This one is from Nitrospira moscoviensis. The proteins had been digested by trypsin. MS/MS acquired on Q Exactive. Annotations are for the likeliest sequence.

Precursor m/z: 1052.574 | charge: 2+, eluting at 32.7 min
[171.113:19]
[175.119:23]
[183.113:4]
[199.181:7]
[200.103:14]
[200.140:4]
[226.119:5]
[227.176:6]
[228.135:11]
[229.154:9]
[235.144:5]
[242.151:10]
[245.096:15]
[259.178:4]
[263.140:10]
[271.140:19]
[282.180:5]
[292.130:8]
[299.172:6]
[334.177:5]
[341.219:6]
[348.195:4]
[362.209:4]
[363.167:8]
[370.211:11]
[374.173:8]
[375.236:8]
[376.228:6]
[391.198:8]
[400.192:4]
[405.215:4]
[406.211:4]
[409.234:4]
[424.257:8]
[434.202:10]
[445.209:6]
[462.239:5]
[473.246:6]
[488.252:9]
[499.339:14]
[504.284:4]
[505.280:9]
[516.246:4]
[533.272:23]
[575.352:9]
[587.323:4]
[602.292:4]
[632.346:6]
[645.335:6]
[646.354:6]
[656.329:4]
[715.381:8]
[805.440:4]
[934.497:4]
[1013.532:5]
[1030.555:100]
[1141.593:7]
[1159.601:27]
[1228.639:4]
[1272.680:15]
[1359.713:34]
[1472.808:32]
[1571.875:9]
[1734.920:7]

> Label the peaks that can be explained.
175.12 y1 +R
375.24 y3 +SL
575.35 y5 +TV
805.44 y7 +TE
1030.56 y10 +PGA
1159.60 y11 +E
1272.68 y12 +L
1359.71 y13 +S
1472.81 y14 +L
1571.88 y15 +V
1734.92 y16 +Y
171.11 b2 +VA
242.15 b3 +A
370.21 b4 +Q
533.27 b5 +Y
632.35 b6 +V
1013.53 y10-NH3
1141.59 y11-H2O
516.25 b5-NH3
505.28 a5
200.10 int AQ
226.12 int PGA
235.14 int YV-CO
263.14 int YV
271.14 int AAQ
292.13 int QY
363.17 int AQY
391.20 int QYV
434.20 int AAQY
462.24 int AQYV
504.28 int QYVL

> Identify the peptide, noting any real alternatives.
VAAQYVLSLEPGATETVSLR (prob. 0.99)

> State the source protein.
Mannosylglycerate hydrolase MGH1-like glycoside hydrolase domain-containing protein (NITMOv2_0996, A0A0K2G902), residues 311 to 330.

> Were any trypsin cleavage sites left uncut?
Count: 0.

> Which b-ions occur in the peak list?
b2, b3, b4, b5 and b6.